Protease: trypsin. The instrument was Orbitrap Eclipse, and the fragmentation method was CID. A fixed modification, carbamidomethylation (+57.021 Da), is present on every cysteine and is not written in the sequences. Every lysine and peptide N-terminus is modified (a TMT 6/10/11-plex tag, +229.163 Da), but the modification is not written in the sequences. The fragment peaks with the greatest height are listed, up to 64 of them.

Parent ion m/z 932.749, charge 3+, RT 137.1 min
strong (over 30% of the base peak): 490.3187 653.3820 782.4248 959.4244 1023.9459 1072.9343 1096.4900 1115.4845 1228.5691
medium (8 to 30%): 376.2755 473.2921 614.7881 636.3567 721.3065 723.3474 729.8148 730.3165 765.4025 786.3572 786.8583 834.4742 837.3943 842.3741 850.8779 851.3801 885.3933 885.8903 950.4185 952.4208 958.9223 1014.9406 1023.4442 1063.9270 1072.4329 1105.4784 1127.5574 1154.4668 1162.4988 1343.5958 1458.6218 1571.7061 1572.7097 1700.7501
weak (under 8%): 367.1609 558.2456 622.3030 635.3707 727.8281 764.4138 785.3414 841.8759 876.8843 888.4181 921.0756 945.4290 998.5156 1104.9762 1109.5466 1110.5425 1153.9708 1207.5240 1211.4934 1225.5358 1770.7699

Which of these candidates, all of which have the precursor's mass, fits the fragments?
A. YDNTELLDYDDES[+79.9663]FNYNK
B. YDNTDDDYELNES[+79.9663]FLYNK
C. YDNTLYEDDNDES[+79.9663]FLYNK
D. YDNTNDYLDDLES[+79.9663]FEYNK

Answer: D

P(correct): 0.99
Annotated peaks: {"y1": 376.2755, "y2-17": 473.2921, "y2": 490.3187, "b3": 622.3030, "y3-18": 635.3707, "y3-17": 636.3567, "y3": 653.3820, "b4": 723.3474, "y4-18": 764.4138, "y4-17": 765.4025, "y4": 782.4248, "b5": 837.3943, "b6": 952.4208, "y6-98": 998.5156, "y6": 1096.4900, "b7": 1115.4845, "y7-98": 1127.5574, "y7-18": 1207.5240, "y7": 1225.5358, "b8": 1228.5691, "b9": 1343.5958, "b10": 1458.6218, "b11": 1571.7061, "b11 13C": 1572.7097, "b12": 1700.7501}